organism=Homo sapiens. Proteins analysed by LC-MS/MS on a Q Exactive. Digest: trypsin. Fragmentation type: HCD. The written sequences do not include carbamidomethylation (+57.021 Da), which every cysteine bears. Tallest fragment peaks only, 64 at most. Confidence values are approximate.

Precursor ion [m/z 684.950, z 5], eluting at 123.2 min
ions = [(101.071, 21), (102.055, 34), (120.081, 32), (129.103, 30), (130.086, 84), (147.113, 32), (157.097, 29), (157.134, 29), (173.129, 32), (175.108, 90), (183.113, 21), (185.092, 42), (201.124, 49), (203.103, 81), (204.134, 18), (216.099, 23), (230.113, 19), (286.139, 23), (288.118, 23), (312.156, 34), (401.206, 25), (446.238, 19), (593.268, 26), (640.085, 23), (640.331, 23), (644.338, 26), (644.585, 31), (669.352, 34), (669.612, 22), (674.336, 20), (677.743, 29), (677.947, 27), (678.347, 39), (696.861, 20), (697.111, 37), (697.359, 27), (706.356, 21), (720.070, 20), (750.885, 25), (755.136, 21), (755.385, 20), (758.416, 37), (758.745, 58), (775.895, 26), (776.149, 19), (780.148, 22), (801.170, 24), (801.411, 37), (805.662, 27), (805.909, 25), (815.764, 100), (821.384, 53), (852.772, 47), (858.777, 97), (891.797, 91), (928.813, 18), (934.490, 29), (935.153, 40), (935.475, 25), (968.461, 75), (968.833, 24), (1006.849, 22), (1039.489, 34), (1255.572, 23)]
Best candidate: TTTTNTQVEGDDEAAFLERLARREERRQK
Certainty: high
Modifications: none | Calculated mass: 3419.7142 Da | Source protein: Caldesmon (CALD1, Q05682) | Organism: Homo sapiens | Residues whose order the peaks leave open: T3-T6, G10-D11, E13-Q28
Fragment matches:
imm Q	101.07
imm E	102.06
imm F	120.08
y(1)-H2O	129.10
y(1)-NH3	130.09
y(1)	147.11
a(2)	175.11
b(2)-H2O	185.09
b(2)	203.10
b(3)-H2O	286.14
y(17)³⁺	720.07
y(18)³⁺	758.42
y(18)³⁺ M+1	758.75
y(20)³⁺	815.76
y(21)³⁺	858.78
y(22)³⁺	891.80
y(23)³⁺	934.49